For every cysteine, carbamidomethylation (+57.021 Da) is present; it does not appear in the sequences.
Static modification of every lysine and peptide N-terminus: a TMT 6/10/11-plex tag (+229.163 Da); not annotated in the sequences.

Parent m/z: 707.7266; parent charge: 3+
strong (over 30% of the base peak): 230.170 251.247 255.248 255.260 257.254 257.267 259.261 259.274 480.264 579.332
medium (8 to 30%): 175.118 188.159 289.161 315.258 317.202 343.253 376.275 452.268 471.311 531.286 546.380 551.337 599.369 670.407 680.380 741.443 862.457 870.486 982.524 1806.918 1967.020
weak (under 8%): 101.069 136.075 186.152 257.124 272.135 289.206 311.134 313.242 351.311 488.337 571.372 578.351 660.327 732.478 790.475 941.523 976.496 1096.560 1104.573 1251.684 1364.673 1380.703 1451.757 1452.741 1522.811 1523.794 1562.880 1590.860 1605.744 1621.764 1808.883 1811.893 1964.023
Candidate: LQQAAEAYKELENR, probability 0.99
PTMs: only the fixed ones; Error: -2.4 ppm; Share of listed intensity explained: 30%; Bonds covered: 11 of 13; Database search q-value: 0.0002; Residues the ladder does not order: Y8-K9, L11-E12
Labelled peaks: Q immonium at 101.069; Y immonium at 136.075; y1 at 175.118; intact tag at 230.170; y2-NH3 at 272.135; y2 at 289.161; a1 at 315.258; b1 at 343.253; b2 at 471.311; y4 at 531.286; a3 at 571.372; b3 at 599.369; y5 at 660.327; b4 at 670.407; b5 at 741.443; b6 at 870.486; b7 at 941.523; y8 at 1251.684; y10 at 1451.757; y11 at 1522.811

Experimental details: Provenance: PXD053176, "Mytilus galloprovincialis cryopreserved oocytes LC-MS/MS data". The material is from Mytilus galloprovincialis. The sample: material: oocytes; multiplexed conditions: seawater control, DMSO 1.5 M, ethylene glycol 1.5 M, each cryoprotectant with flash freezing or monitored slow freezing; fraction: 5. Protease used: trypsin. The mass spectrometer used for acquisition was LTQ Orbitrap Elite.